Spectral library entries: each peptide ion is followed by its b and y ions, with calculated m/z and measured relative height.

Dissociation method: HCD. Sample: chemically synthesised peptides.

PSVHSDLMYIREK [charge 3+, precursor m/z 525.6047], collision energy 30
147.11	90 y1
185.09	160 b2
211.11	50 b4^2+
254.63	10 b5^2+
273.17	30 y4^2+
284.16	20 b3
312.14	589 b6^2+
368.68	240 b7^2+
420.23	150 y6^2+
421.22	70 b4
432.26	150 y3
434.21	50 b8^2+
476.77	130 y7^2+
534.28	20 y8^2+
545.34	410 y4
577.80	130 y9^2+
623.28	290 b6
646.33	529 y10^2+
695.86	250 y11^2+
708.40	999 y5
714.85	70 b12^2+
736.36	390 b7
839.44	360 y6
867.40	160 b8
952.53	100 y7
1030.47	20 b9
1067.56	70 y8
1154.59	120 y9

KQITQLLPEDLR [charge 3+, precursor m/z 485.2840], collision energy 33
175.12	130 y1
257.16	10 b2
288.20	509 y2
300.18	30 b5^2+
315.17	310 y5^2+
356.72	10 b6^2+
370.24	60 b3
371.71	10 y6^2+
403.23	80 y3
532.27	80 y4
599.35	330 b5
629.33	999 y5
712.44	340 b6
742.41	40 y6
825.52	20 b7

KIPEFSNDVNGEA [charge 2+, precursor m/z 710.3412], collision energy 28
219.10	122 y2
242.19	999 b2
276.12	244 y3
390.16	244 y4
466.23	146 b8^2+
468.28	171 b4
572.79	195 b10^2+
601.30	536 b11^2+
615.35	268 b5
665.82	146 b12^2+
718.30	73 y7
931.45	731 b8
1030.52	902 b9
1144.56	585 b10
1178.50	536 y11
1201.58	390 b11

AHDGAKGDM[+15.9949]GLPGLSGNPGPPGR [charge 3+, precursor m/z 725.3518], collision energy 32
175.12	30 y1
209.10	350 b2
213.63	20 y4^2+
232.14	10 y2
290.66	120 y6^2+
324.13	80 b3
329.19	40 y3
381.15	10 b4
426.25	140 y4
450.19	20 b9^2+
452.19	70 b5
478.70	120 b10^2+
483.27	90 y5
535.24	150 b11^2+
553.29	629 y12^2+
580.32	589 y6
583.77	30 b12^2+
612.28	60 b13^2+
637.31	30 b7
668.82	50 b14^2+
694.36	80 y7
712.34	20 b15^2+
751.38	230 y8
769.38	30 y16^2+
797.87	20 b17^2+
838.42	400 y9
923.43	10 b20^2+
925.96	20 y20^2+
951.50	120 y10
956.39	70 b10
983.48	50 y21^2+
1008.52	190 y11
1069.47	360 b11
1105.57	999 y12
1275.68	20 y14
1594.73	10 b17

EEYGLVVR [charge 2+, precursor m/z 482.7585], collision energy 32
175.12	200 y1
243.67	30 y4^2+
259.09	160 b2
274.19	220 y2
353.72	30 y6^2+
373.26	490 y3
486.34	240 y4
543.36	999 y5
706.42	749 y6
835.47	60 y7

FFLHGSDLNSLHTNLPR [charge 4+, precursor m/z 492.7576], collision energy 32
175.12	60 y1
272.17	240 y2
273.15	50 b4^2+
295.14	90 b2
345.17	30 b6^2+
369.21	460 y6^2+
385.26	70 y3
402.69	60 b7^2+
408.23	10 b3
425.75	70 y7^2+
456.24	10 y12^3+
469.26	170 y8^2+
499.30	250 y4
516.25	30 b9^2+
520.93	999 y14^3+
526.29	290 y9^2+
545.29	40 b4
558.63	170 y15^3+
582.83	130 y10^2+
600.35	759 y5
602.31	110 b5
607.65	180 y16^3+
640.34	70 y11^2+
683.86	60 y12^2+
689.34	20 b6
712.37	410 y13^2+
737.41	509 y6
780.90	160 y14^2+
804.37	190 b7
850.49	70 y7
917.45	30 b8
937.52	70 y8
1051.56	50 y9

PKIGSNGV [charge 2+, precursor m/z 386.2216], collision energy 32
118.09	879 y1
175.11	919 y2
226.15	999 b2
289.15	60 y3
299.17	40 b6^2+
327.68	130 b7^2+
339.24	420 b3
433.20	50 y5
483.29	220 b5
546.29	80 y6
597.34	170 b6
654.36	370 b7
674.38	430 y7

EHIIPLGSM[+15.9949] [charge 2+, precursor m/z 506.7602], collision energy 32
166.05	869 y1
253.09	370 y2
267.11	509 b2
295.67	20 b5^2+
310.11	200 y3
380.19	999 b3
423.19	40 y4
493.28	350 b4
520.24	270 y5
590.33	50 b5
703.41	40 b6
760.44	40 b7
847.47	40 b8

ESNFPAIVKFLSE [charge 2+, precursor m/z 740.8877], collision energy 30
148.06	140 y1
217.08	140 b2
235.09	370 y2
331.12	629 b3
478.19	250 b4
502.29	250 y9^2+
575.83	80 y10^2+
623.34	280 y5
722.41	280 y6
835.49	70 y7
906.53	100 y8
1003.58	999 y9
1150.65	80 y10
1246.68	80 b11

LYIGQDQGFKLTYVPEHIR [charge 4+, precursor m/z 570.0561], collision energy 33
175.12	110 y1
277.15	270 b2
288.20	30 y2
326.18	280 y5^2+
375.72	40 y6^2+
425.26	110 y3
457.25	20 y7^2+
554.30	70 y4
564.31	40 y9^2+
628.36	10 y10^2+
630.00	10 y16^3+
632.34	20 b11^2+
651.36	999 y5
722.04	50 y18^3+
730.41	40 y12^2+
750.43	120 y6
794.44	50 y13^2+
818.40	20 b7
851.95	80 y14^2+
913.49	150 y7
915.98	20 y15^2+
926.98	20 b16^2+
944.49	210 y16^2+
1014.54	110 y8
1127.62	60 y9
1255.72	20 y10